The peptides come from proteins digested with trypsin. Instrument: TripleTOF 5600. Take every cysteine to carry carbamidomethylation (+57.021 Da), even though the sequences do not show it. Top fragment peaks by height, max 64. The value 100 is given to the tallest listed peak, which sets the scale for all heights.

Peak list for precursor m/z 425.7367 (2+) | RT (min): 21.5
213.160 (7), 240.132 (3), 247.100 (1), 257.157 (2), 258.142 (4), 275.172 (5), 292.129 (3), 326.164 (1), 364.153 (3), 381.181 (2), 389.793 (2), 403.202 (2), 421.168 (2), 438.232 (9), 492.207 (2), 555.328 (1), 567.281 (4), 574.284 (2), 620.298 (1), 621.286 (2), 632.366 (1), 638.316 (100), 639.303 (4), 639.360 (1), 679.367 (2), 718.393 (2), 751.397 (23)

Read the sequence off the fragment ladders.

Converting the precursor at m/z 425.7367 (2+) to neutral mass gives 849.459 Da.

y ions, from the C-terminus, starting at water plus a proton (19.018):
y2 275.172: +256.154 = perhaps K + Q (order unknown)
y3 438.232: +163.060 = Y
y4 567.281: +129.049 = E
y5 638.316: +71.035 = A
y6 751.397: +113.081 = L/I
The gap from the last y ion to the whole peptide (MH+) is 99.07, which corresponds to V

What the steps support is VLAEY<gap 256.154>; they leave the rest open. Any L could be I.

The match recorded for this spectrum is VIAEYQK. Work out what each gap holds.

The gap of 256.154 is QK, calculated 256.154.
Calculated mass 849.460 Da; observed 849.459 Da.

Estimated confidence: 99%
Fragment assignments: 213.160 b2, 258.142 y2-NH3, 275.172 y2, 292.129 int(YQ), 364.153 int(AEY), 438.232 y3, 492.207 int(AEYQ), 567.281 y4, 620.298 y5-H2O, 621.286 y5-NH3, 638.316 y5, 751.397 y6